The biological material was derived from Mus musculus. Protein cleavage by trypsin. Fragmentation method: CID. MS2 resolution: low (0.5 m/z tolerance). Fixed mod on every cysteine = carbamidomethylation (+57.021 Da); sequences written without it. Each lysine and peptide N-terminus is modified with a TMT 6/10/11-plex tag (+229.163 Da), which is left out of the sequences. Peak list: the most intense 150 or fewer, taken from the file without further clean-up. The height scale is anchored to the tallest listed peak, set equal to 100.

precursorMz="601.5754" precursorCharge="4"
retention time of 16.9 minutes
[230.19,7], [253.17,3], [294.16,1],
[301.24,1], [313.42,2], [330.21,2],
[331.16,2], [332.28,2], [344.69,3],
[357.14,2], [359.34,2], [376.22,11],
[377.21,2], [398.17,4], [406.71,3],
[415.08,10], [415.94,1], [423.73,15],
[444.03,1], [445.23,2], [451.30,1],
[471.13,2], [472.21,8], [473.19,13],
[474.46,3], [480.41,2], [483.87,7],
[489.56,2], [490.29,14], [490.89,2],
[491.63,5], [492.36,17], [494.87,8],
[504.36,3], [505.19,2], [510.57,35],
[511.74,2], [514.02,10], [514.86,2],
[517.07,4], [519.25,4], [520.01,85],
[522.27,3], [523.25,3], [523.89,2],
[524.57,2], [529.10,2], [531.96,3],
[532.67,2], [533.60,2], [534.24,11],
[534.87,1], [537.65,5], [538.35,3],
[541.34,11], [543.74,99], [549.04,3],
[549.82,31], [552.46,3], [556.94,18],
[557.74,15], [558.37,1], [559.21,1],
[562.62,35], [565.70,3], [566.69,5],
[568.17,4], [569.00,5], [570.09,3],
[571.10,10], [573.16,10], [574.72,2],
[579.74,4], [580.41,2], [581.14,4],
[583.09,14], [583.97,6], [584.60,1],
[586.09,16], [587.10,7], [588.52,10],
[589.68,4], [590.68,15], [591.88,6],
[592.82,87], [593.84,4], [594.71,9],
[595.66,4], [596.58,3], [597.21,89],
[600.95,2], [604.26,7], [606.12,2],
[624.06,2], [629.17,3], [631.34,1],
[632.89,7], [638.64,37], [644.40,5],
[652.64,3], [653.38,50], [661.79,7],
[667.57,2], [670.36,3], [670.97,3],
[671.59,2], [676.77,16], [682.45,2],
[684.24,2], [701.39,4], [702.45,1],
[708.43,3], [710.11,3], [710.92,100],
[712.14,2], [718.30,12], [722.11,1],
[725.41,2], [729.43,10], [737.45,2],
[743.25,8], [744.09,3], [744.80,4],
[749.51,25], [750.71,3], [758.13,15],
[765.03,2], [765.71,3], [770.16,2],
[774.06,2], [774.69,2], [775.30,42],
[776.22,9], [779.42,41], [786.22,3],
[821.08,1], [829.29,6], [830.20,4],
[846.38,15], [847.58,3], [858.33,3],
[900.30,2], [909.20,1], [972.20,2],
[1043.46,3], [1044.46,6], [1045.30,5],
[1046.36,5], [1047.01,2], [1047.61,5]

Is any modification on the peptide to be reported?
No, none.

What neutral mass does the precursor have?
It comes to 2402.272 Da, via (m/z − 1.00728) × 4.

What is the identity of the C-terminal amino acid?
K (lysine).

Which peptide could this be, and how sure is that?
KTGSGVSTEDHAGNNNK
Reliability: very strong, 99%

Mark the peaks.
y1 376.22; y1 isotope 377.21; y6^2 423.73; y2-NH3 473.19; y2 490.29; y7^2 492.36; b6^2 494.87; b11^3 520.01; b12^3 543.74; y8^2 549.82; b13^3 562.62; precursor-H2O^4 597.21; y3 604.26; b15^3 638.64; b9^2 653.38; b16^3 676.77; b10^2 710.92; y4 718.30; y12^2 758.13; y5 775.30; y5 isotope 776.22; b11^2 779.42; y6 846.38

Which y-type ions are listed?
y1, y2, y3, y4, y5, y6, y7, y8 and y12.

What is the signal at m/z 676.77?
That peak, m/z 676.77, is b16^3: the first 16 residues (KTGSGVSTEDHAGNNN), charge 3+.